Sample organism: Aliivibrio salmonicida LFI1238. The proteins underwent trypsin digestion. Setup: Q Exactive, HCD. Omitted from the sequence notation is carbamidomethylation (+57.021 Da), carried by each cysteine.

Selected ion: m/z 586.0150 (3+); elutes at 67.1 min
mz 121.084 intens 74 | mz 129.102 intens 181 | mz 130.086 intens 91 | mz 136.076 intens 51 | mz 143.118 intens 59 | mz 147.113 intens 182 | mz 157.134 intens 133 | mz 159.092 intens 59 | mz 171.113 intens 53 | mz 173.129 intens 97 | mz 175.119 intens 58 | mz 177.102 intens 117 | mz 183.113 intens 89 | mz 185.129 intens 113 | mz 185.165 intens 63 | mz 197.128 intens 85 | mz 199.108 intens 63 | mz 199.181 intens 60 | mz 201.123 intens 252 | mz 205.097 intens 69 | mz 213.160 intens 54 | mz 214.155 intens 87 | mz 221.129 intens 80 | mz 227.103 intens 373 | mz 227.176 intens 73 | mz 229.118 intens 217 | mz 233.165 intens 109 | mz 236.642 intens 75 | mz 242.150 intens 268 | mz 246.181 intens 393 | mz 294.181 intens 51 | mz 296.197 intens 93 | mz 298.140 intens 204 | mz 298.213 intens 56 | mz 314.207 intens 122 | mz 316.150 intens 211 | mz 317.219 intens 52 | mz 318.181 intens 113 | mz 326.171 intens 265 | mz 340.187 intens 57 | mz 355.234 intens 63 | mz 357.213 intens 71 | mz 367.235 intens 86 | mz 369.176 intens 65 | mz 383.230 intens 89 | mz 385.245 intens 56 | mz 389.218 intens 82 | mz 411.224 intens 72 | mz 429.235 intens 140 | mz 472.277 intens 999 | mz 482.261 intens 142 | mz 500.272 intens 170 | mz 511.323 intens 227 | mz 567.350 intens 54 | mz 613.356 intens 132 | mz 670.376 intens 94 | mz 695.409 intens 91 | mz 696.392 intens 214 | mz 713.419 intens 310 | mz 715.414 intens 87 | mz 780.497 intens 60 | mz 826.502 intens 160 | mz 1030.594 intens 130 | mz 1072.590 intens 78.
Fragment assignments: y1+ +K (147.11), y2+ +V (246.18), y4+ +PE (472.28), y4++ (236.64), y6+ +QL (713.42), y6++ (357.21), y7+ +I (826.50), y9+ +GF (1030.59), b2+ +ID (229.12), b3+ +S (316.15), b4+ +L (429.24), b6+ +LA (613.36), y1-H2O+ (129.10), y1-NH3+ (130.09), y5-H2O+ (567.35), y6-H2O+ (695.41), y6-NH3+ (696.39), b3-H2O+ (298.14), b4-H2O+ (411.22), a2+ (201.12), internal-LG-CO (143.12), internal-LA-CO (157.13), internal-LG (171.11), internal-GF-CO (177.10), internal-LA (185.13), internal-PE-CO (199.11), internal-LL-CO (199.18), internal-GF (205.10), internal-IQ-CO (214.16), internal-PE (227.10), internal-LL (227.18), internal-IQ (242.15), internal-SLL-H2O (296.20), internal-LLA (298.21), internal-SLL (314.21), internal-LGF (318.18), internal-PEV (326.17), internal-LPE (340.19), internal-IQL (355.23), internal-SLLA (385.25), internal-FIQ (389.22)
Putative IDs:
1. IDSLLALGFIQLPEVK | 98%
Elemental formula: C83H138N18O23; Theoretical neutral mass: 1755.0182 Da; Precursor mass error: +2.8 ppm; Neutral mass: 1755.023 Da